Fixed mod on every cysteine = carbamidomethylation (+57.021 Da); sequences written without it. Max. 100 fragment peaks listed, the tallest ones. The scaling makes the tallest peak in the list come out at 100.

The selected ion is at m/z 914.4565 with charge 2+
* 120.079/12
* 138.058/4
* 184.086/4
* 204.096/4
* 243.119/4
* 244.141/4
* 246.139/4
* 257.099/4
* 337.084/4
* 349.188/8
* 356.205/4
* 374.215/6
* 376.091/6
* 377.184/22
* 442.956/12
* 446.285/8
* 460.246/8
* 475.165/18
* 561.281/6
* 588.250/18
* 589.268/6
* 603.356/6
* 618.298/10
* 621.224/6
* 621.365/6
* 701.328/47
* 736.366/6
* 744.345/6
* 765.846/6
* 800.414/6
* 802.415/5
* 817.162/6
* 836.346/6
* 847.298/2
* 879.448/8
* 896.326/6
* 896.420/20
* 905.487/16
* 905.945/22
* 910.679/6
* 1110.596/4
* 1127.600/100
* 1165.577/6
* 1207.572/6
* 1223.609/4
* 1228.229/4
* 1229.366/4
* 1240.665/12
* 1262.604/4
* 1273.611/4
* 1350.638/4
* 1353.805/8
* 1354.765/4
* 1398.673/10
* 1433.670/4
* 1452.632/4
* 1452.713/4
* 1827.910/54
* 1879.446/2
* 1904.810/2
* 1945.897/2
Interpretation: (pyro)-QPS(ph)VLIPEVALGTPSEK
Match probability: 0.99
Modified residues: cyclisation to pyroglutamate on the N-terminus and phosphorylation on S3
Share of listed intensity explained: 55%
Order taken from the database: Q1-S3, P7-V9, A10-L11, P14-K17
Peaks accounted for: 376.091 -> b3, 377.184 -> b4-H3PO4, 460.246 -> y4, 475.165 -> b4, 561.281 -> y5, 588.250 -> b5, 603.356 -> b6-H3PO4, 618.298 -> y6, 701.328 -> b6, 802.415 -> y8, 905.945 -> precursor-NH3²⁺, 1127.600 -> y11, 1240.665 -> y12, 1827.910 -> precursor

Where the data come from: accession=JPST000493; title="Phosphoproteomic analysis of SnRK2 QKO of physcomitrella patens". Conditions of this sample: organism: Physcomitrella patens. Digestion of the proteins employed trypsin. Spectrometer: TripleTOF 5600.